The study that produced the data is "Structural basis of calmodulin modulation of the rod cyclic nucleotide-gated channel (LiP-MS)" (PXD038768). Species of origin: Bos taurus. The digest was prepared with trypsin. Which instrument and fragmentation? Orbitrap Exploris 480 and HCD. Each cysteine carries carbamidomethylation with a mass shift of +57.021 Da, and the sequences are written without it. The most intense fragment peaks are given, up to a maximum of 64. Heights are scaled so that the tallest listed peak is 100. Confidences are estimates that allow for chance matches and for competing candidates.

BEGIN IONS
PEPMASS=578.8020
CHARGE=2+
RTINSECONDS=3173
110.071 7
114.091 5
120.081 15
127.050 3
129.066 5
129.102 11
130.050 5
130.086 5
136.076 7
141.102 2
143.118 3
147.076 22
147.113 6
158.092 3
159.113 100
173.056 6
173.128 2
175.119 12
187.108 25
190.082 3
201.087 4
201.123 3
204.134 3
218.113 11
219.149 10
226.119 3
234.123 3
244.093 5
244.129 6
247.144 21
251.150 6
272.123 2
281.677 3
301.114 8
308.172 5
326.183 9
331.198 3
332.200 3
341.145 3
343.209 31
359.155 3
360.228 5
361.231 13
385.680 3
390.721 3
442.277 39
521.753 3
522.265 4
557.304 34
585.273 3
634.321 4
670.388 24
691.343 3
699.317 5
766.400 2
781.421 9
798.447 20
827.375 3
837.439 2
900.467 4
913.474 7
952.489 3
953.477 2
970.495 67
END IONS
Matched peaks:
175.119  y1 +R
343.209  y3 +PA
442.277  y4 +V
557.304  y5 +D
670.388  y6 +L
798.447  y7 +Q
913.474  y8 +D
970.495  y9 +G
187.108  b2 +SV
244.129  b3 +G
359.155  b4 +D
158.092  y1-NH3
326.183  y3-NH3
781.421  y7-NH3
390.721  y7-H2O^2+
952.489  y9-H2O
953.477  y9-NH3
226.119  b3-H2O
341.145  b4-H2O
159.113  a2
173.056  internal-GD
244.093  internal-DQ
272.123  internal-VGD
301.114  internal-GDQ
Interpretation: SVGDQLDVPAR
Posterior probability: 0.99
Molecular formula: C48H81N15O18 | Calculated monoisotopic mass: 1155.5884 Da | Precursor error: +0.9 ppm | Share of listed intensity explained: 65% | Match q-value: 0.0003 | Protein match: Phospholipid-transporting ATPase IB (ATP8A2, C7EXK4) | Position in protein: 6-16 | Species: Bos taurus | Precursor neutral mass: 1155.589 Da | Order not shown by the fragments: S1-V2, P9-A10